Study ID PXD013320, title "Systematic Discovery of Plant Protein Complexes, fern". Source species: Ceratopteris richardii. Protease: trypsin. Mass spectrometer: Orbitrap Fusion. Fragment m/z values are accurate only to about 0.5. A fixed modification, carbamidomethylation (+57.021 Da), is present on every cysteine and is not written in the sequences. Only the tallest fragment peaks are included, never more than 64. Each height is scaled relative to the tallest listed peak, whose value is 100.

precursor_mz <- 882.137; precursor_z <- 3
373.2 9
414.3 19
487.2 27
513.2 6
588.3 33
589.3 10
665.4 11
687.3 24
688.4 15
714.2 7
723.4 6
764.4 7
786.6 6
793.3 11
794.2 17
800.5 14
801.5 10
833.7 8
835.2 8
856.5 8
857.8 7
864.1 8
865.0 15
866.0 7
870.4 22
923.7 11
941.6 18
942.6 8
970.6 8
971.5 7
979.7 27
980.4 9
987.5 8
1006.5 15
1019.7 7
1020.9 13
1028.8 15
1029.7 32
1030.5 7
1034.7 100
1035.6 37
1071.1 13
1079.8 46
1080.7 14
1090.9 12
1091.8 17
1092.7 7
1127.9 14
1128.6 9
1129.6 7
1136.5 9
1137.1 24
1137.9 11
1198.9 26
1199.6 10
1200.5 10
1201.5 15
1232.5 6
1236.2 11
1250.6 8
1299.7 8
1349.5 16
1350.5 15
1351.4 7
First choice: KFTSQIGENVQIVGDDLLVTNPTR
P(correct): 0.99
Mods: none
Matched intensity: 25%
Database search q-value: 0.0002
Protein: phosphopyruvate hydratase (KP509_03G018000, A0A8T2V0M1)
Residues: 314-337
Organism: Ceratopteris richardii
Precursor neutral mass: 2643.389 Da
Explained peaks: 373.2 (y3), 487.2 (y4), 588.3 (y5), 589.3 (y5 13C), 687.3 (y6), 800.5 (y7), 979.7 (b18^2+), 987.5 (b9-H2O), 1071.1 (b20-NH3^2+ or b20-H2O^2+), 1079.8 (b20^2+), 1136.5 (b21^2+), 1232.5 (b11), 1299.7 (y12)